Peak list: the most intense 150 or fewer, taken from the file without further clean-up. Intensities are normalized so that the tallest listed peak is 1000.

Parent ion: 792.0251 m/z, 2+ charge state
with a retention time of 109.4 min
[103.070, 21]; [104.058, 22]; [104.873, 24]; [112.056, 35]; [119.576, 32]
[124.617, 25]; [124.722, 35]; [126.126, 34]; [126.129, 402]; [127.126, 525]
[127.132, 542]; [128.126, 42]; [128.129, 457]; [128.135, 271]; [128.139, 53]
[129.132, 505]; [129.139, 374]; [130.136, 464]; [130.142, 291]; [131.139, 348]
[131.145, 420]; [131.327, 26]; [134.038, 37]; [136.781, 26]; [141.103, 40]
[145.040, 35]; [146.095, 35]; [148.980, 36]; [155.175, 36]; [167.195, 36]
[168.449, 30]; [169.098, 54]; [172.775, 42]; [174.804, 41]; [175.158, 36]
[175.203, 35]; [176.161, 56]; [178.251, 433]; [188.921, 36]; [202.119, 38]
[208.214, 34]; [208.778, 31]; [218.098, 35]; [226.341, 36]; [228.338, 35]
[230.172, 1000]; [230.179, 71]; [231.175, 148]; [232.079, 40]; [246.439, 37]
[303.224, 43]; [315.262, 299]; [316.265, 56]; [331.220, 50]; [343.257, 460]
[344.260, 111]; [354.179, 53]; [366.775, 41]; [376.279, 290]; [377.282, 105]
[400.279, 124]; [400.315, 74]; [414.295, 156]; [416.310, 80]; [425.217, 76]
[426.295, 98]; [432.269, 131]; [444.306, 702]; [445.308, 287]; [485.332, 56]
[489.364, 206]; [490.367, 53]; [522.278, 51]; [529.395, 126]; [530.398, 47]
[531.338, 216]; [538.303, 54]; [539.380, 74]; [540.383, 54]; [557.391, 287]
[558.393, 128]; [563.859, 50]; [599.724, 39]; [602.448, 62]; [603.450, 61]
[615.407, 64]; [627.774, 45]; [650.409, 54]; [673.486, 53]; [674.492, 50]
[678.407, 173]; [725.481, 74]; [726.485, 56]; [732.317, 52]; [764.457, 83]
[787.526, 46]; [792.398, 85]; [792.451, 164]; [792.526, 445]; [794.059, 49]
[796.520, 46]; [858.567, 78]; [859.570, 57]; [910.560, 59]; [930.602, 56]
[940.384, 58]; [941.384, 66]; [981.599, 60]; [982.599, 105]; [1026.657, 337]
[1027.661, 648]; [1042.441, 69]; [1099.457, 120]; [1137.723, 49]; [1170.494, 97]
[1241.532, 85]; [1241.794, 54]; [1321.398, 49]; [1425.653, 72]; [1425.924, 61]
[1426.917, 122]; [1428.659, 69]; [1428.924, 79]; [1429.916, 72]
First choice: (tmt)-LTIPAANALLK(tmt)
ID confidence: almost certain
Chemical formula: C68[13C]8H133N15[15N]2O18; Theoretical neutral mass: 1582.0224 Da; Error: +8.4 ppm; Matched intensity: 64%; Bond coverage: 9 of 10; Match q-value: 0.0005; Protein: DNA-directed DNA polymerase (Dhaf_0061, B8FY25); Organism: Desulfitobacterium hafniense; Observed mass: 1582.036 Da; Order taken from the database: P4-A5
Peak assignments: y1+ = 376.279, y2+ = 489.364, y3+ = 602.448, y4+ = 673.486, y5+ = 787.526, y6+ = 858.567, y8+ = 1026.657, b1+ = 343.257, b2+ = 444.306, b3+ = 557.391, b5+ = 725.481, b6+ = 796.520, b7+ = 910.560, b8+ = 981.599, b2-H2O+ = 426.295, b3-H2O+ = 539.380, a1+ = 315.262, a2+ = 416.310, a3+ = 529.395, int. PAAN = 354.179, int. PAANA = 425.217, int. PAANAL = 538.303, tag ion = 230.172, reporter ion = 126.126, reporter ion = 126.129, reporter ion = 127.126, reporter ion = 127.132, reporter ion = 128.126, reporter ion = 128.129, reporter ion = 128.135, reporter ion = 128.139, reporter ion = 129.132, reporter ion = 129.139, reporter ion = 130.136, reporter ion = 130.142, reporter ion = 131.139, reporter ion = 131.145, tag ion isotope = 231.175, a1+ isotope = 316.265, b1+ isotope = 344.260, y1+ isotope = 377.282, b2+ isotope = 445.308, y2+ isotope = 490.367, a3+ isotope = 530.398, b3-H2O+ isotope = 540.383, b3+ isotope = 558.393, b5+ isotope = 726.485, y6+ isotope = 859.570

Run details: Origin (species): Desulfitobacterium hafniense DCB-2. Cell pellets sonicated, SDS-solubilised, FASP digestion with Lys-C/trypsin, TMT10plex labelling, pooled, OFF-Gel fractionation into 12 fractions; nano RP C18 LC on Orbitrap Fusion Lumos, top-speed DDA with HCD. Conditions of this sample: strain: DCB-2; material: cells; extract: OFF-Gel peptide fraction; fraction: 12. Enzyme: trypsin. Measured on Orbitrap Fusion Lumos (HCD).